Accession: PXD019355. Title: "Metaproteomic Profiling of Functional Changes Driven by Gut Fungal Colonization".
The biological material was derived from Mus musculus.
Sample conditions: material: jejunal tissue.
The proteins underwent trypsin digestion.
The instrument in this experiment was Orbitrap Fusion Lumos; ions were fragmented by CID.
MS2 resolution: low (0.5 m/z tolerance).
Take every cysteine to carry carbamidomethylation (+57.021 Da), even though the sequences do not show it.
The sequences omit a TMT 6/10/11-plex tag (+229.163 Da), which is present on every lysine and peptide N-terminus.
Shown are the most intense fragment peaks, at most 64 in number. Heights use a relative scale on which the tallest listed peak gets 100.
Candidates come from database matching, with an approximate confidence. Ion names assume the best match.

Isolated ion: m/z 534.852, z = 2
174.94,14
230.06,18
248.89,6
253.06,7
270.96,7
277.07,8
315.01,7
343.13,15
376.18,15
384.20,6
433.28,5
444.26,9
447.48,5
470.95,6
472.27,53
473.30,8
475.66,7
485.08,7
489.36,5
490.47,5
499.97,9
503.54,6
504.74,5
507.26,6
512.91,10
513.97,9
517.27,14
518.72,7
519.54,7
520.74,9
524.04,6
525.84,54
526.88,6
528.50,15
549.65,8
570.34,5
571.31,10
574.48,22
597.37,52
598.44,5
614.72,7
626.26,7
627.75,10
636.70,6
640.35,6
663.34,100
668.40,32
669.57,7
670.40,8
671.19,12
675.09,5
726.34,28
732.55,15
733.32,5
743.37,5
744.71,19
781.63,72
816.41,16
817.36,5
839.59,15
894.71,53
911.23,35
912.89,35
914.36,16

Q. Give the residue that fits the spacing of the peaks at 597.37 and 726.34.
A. Peak-to-peak difference 128.97; matches glutamate (E), residue mass 129.04.

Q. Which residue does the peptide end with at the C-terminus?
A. Arginine, written R.

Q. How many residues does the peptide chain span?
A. Length: 7 residues.

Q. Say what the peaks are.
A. y1 +R at 174.94, y5 at 597.37, y6 +E at 726.34, b1 +I at 343.13, b2 +E at 472.27, b4 +PV at 668.40, b5 +L at 781.63, b6 +I at 894.71, y3-NH3 at 384.20, a2 at 444.26, a4 at 640.35, precursor-H2O(2+) at 525.84, b2 13C at 473.30, y5 13C at 598.44, b4 13C at 669.57

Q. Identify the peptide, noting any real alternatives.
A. IEPVLIR [0.90] / LEPVLLR [0.10]

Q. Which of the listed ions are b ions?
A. b1, b2, b4, b5 and b6.

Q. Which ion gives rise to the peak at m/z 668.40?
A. That peak, m/z 668.40, is b4: the first 4 residues (IEPV), charge 1+.

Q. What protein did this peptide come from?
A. Serine protease inhibitor Kazal-type 1 (Spink1, P09036), residues 69 to 75; number of other genes with the same peptide: 1.

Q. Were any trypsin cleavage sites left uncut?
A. The peptide contains none.